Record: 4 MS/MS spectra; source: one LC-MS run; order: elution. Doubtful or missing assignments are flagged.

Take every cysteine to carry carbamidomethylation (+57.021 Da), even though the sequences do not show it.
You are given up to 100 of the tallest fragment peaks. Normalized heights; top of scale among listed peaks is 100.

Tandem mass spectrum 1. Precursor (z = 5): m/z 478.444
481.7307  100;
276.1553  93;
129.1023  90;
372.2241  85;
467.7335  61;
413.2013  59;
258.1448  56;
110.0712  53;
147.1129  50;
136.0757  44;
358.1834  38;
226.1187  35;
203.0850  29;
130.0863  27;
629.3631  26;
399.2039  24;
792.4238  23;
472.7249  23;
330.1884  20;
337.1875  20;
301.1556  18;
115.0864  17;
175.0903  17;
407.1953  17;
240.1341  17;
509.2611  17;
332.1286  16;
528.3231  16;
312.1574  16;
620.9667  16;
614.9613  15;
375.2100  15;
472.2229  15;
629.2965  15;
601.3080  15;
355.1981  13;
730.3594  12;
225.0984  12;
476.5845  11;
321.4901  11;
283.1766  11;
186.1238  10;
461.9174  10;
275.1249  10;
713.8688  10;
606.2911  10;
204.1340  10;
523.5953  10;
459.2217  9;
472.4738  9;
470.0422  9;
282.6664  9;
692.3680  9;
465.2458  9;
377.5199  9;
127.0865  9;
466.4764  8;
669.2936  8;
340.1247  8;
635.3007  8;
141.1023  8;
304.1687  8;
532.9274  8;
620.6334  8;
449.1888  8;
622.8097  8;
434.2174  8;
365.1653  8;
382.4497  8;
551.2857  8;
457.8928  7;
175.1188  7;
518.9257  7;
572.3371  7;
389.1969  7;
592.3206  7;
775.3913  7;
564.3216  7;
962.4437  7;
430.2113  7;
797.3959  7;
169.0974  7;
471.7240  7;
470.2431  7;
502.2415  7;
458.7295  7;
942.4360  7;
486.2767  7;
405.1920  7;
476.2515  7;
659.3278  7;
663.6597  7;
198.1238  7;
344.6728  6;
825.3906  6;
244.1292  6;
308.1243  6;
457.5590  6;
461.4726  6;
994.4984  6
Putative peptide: RGSGKDSHHPARTAHYGSLPQK selected as M+1
Match confidence: 55%
Could also be: RGSGKDSHHPAR[Deamidated]TAHYGSLPQK (prob. 30%)
Source protein: Myelin basic protein (MBP, P02686) | Protein positions: 188-209 | Protein's organism: Homo sapiens
Fragment annotation, taking the likeliest candidate: 147.1129 is y1 | 372.2241 is y3 | 572.3371 is y5 | 629.3631 is y6 | 792.4238 is y7 | 465.2458 is y8(2+) | 551.2857 is y10(2+) | 358.1834 is b4 | 486.2767 is b5 | 601.3080 is b6 | 301.1556 is b6(2+) | 344.6728 is b7(2+) | 825.3906 is b8 | 413.2013 is b8(2+) | 481.7307 is b9(2+) | 321.4901 is b9(3+) | 377.5199 is b11(3+) | 129.1023 is y1-H2O | 130.0863 is y1-NH3 | 258.1448 is y2-NH3 | 355.1981 is y3-NH3 | 775.3913 is y7-NH3 | 472.7249 is b9-H2O(2+) | 330.1884 is a4 | 797.3959 is a8 | 141.1023 is internal PA-CO | 169.0974 is internal PA | 186.1238 is internal GK | 198.1238 is internal PQ-CO | 225.0984 is internal SH | 226.1187 is internal PQ | 244.1292 is internal KD | 275.1249 is internal HH | 308.1243 is internal YGS | 340.1247 is internal DSH | 110.0712 is H immonium | 136.0757 is Y immonium

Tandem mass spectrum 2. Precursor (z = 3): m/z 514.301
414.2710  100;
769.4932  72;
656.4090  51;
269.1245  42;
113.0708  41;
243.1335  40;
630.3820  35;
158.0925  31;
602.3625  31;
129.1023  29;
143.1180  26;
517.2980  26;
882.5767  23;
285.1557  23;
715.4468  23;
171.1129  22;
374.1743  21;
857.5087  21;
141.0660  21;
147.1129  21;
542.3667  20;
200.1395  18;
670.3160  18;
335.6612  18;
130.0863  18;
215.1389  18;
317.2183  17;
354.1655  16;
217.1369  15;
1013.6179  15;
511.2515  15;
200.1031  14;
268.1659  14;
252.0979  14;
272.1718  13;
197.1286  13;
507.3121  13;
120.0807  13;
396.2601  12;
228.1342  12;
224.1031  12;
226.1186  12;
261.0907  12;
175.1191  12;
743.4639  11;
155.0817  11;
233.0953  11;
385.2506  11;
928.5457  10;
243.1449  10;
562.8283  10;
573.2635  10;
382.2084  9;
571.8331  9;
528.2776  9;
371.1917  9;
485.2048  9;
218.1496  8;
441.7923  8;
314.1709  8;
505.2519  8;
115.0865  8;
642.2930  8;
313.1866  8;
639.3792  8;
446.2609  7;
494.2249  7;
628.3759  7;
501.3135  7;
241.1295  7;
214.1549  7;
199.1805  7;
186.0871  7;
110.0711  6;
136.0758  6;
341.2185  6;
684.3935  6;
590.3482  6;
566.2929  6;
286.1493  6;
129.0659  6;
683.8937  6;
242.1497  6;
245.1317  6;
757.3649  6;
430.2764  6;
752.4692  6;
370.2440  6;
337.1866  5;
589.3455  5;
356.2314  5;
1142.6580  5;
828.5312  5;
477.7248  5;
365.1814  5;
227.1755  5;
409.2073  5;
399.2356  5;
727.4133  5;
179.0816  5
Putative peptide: R[Deamidated]QLEMILNKPGLK
Match confidence: 99%
Could also be: -
Explained intensity: 42% | Cleavages seen: 10 of 12
Fragment annotation: 147.1129 is y1 | 317.2183 is y3 | 414.2710 is y4 | 542.3667 is y5 | 656.4090 is y6 | 769.4932 is y7 | 385.2506 is y7(2+) | 882.5767 is y8 | 441.7923 is y8(2+) | 1013.6179 is y9 | 507.3121 is y9(2+) | 1142.6580 is y10 | 571.8331 is y10(2+) | 628.3759 is y11(2+) | 286.1493 is b2 | 399.2356 is b3 | 528.2776 is b4 | 129.1023 is y1-H2O | 130.0863 is y1-NH3 | 396.2601 is y4-H2O | 639.3792 is y6-NH3 | 752.4692 is y7-NH3 | 562.8283 is y10-H2O(2+) | 683.8937 is y12-NH3(2+) | 269.1245 is b2-NH3 | 382.2084 is b3-NH3 | 511.2515 is b4-NH3 | 642.2930 is b5-NH3 | 268.1659 is internal PGL | 341.2185 is internal ILN | 356.2314 is internal LNK | 371.1917 is internal QLE | 374.1743 is internal LEM | 684.3935 is y12-NH3(2+) 13C

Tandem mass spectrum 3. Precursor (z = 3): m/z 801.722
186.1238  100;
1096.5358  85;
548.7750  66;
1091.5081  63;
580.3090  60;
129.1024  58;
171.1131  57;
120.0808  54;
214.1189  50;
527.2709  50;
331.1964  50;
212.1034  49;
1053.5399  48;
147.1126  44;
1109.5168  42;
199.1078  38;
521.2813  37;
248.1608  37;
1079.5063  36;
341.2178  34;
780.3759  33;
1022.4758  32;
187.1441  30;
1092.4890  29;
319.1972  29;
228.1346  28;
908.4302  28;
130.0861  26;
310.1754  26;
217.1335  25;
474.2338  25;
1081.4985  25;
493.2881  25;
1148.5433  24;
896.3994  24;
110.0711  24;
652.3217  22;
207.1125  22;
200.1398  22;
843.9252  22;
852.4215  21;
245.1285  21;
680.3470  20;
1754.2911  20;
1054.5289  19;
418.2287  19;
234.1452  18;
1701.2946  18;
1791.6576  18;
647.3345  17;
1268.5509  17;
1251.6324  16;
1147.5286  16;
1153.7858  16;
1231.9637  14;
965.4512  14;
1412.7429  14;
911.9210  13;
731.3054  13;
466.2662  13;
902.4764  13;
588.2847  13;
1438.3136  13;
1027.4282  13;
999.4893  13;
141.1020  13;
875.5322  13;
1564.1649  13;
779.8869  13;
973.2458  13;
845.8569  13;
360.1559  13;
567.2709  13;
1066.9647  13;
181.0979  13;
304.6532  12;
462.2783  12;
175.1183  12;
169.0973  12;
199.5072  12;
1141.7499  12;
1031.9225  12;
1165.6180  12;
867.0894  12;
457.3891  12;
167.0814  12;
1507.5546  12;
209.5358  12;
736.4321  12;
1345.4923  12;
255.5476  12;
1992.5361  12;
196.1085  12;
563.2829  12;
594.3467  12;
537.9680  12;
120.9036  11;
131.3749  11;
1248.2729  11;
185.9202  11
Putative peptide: NVLGHMQQGGSPTPFDR[Deamidated]NFATK
Match confidence: 90%
Could also be: NVLGHMQQGGSPTPFDRN[Deamidated]FATK (prob. 5%)
Explained intensity: 53% | Cleavages seen: 16 of 21 | Source protein: ATP-dependent 6-phosphofructokinase, muscle type (PFKM, P08237) | Protein positions: 657-678 | Protein's organism: Homo sapiens
Fragment annotation, taking the likeliest candidate: 147.1126 is y1 | 248.1608 is y2 | 319.1972 is y3 | 466.2662 is y4 | 580.3090 is y5 | 852.4215 is y7 | 999.4893 is y8 | 1096.5358 is y9 | 548.7750 is y9(2+) | 214.1189 is b2 | 521.2813 is b5 | 652.3217 is b6 | 780.3759 is b7 | 908.4302 is b8 | 965.4512 is b9 | 1022.4758 is b10 | 1109.5168 is b11 | 129.1024 is y1-H2O | 130.0861 is y1-NH3 | 563.2829 is y5-NH3 | 1079.5063 is y9-NH3 | 196.1085 is b2-H2O | 310.1754 is b3-NH3 | 474.2338 is b9-H2O(2+) | 1091.5081 is b11-H2O | 1092.4890 is b11-NH3 | 186.1238 is a2 | 493.2881 is a5 | 171.1131 is internal LG | 181.0979 is internal PT-H2O | 199.1078 is internal PT | 217.1335 is internal PF-CO | 245.1285 is internal PF | 360.1559 is internal PFD | 110.0711 is H immonium | 120.0808 is F immonium

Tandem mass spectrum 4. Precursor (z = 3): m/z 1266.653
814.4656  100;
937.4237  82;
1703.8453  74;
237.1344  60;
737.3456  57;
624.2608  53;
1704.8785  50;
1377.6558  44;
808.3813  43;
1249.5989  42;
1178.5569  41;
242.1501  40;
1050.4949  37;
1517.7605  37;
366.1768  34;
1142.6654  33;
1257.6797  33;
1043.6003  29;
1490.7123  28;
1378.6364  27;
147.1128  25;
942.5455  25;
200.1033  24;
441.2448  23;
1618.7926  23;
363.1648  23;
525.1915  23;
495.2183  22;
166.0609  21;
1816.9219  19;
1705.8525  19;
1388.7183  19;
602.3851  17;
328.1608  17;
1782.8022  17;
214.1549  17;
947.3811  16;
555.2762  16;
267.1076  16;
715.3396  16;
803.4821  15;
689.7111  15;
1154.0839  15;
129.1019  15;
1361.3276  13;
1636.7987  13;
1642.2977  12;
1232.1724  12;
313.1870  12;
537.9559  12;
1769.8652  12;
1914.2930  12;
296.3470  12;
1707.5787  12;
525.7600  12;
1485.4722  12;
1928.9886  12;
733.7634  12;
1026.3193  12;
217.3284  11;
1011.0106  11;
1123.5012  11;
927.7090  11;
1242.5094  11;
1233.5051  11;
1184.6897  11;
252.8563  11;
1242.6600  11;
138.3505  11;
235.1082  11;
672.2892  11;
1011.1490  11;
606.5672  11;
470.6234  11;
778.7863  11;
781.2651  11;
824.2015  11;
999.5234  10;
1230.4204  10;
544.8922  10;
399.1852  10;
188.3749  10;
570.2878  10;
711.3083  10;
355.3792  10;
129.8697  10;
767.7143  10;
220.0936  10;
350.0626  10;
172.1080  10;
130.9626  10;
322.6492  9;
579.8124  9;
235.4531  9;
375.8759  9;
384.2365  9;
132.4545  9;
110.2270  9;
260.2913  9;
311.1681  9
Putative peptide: VHEEEIAELQAQIQYAQISVEMDVTKPDLSAALK selected as M+1
Match confidence: 90%
Could also be: -
Explained intensity: 56% | Cleavages seen: 21 of 33 | Source protein: Neurofilament light polypeptide (NEFL, P07196) | Protein positions: 226-259 | Protein's organism: Homo sapiens
Fragment annotation: 147.1128 is y1 | 602.3851 is y6 | 814.4656 is y8 | 942.5455 is y9 | 1043.6003 is y10 | 1142.6654 is y11 | 1388.7183 is y13 | 1517.7605 is y14 | 1154.0839 is y21(2+) | 237.1344 is b2 | 366.1768 is b3 | 495.2183 is b4 | 624.2608 is b5 | 737.3456 is b6 | 808.3813 is b7 | 937.4237 is b8 | 1050.4949 is b9 | 525.7600 is b9(2+) | 1178.5569 is b10 | 1249.5989 is b11 | 1377.6558 is b12 | 1618.7926 is b14 | 129.1019 is y1-H2O | 999.5234 is y19-H2O(2+) | 1816.9219 is b33-H2O(2+) | 172.1080 is internal QA-CO | 200.1033 is internal QA | 214.1549 is internal LQ-CO | 235.1082 is internal YA | 242.1501 is internal LQ | 267.1076 is internal HE | 313.1870 is internal LQA | 328.1608 is internal QAQ | 363.1648 is internal QYA | 441.2448 is internal LQAQ | 525.1915 is internal HEEE | 555.2762 is internal PDLSAA

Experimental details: Biological source: Homo sapiens. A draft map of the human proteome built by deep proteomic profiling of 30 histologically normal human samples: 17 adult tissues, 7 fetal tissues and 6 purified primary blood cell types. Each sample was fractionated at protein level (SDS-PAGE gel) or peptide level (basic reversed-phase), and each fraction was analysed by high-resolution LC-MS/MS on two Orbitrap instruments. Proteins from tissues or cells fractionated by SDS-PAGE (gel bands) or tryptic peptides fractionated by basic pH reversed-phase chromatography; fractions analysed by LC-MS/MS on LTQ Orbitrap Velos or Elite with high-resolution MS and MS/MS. Sample details: clinical group: histologically normal; time: adult; material: spinal cord; extract: basic reversed-phase peptide fractionation; method: basic reversed-phase fractionation, LTQ Orbitrap Elite; fraction: 17. Proteolytic enzyme: trypsin. Fragmentation was carried out by HCD.